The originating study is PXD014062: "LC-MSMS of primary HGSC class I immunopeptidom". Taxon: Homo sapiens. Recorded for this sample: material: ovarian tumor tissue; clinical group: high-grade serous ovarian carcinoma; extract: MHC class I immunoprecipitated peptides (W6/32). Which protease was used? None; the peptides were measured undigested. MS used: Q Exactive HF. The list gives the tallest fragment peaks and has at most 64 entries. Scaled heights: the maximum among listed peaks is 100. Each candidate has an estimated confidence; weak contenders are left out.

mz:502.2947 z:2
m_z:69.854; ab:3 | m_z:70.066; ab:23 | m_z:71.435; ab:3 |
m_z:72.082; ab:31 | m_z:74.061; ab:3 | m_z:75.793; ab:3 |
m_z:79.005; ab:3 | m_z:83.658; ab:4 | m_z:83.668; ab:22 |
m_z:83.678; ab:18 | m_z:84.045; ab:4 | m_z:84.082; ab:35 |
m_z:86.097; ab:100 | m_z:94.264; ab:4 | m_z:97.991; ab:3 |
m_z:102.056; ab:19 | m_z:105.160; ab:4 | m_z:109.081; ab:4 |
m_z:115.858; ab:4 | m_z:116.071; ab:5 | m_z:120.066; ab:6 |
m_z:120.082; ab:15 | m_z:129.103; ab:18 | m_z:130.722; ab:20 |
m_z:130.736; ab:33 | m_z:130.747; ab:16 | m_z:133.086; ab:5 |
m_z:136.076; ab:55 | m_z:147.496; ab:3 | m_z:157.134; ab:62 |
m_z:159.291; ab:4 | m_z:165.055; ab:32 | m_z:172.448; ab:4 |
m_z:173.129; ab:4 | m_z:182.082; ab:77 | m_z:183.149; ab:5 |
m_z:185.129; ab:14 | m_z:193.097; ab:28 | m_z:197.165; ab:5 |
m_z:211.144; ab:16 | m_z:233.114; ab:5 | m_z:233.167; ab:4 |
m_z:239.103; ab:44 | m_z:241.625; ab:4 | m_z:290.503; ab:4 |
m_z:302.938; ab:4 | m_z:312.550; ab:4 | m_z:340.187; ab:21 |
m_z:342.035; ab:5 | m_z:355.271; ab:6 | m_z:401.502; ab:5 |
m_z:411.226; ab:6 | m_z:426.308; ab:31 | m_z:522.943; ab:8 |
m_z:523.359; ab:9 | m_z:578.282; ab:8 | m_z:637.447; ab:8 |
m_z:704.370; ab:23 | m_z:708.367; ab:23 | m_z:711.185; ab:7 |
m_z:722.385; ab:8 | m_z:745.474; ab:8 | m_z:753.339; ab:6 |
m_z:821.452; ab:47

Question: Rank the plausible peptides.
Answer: KLIAPLEGY
How sure: very high

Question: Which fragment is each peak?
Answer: y1 at 182.082; y2 at 239.103; y5 at 578.282; b3 at 355.271; b4 at 426.308; b5 at 523.359; int PLE at 340.187; int APLE at 411.226; immonium P at 70.066; immonium E-H2O at 84.045; immonium K-NH3 at 84.082; immonium L/I at 86.097; immonium E at 102.056; immonium Y at 136.076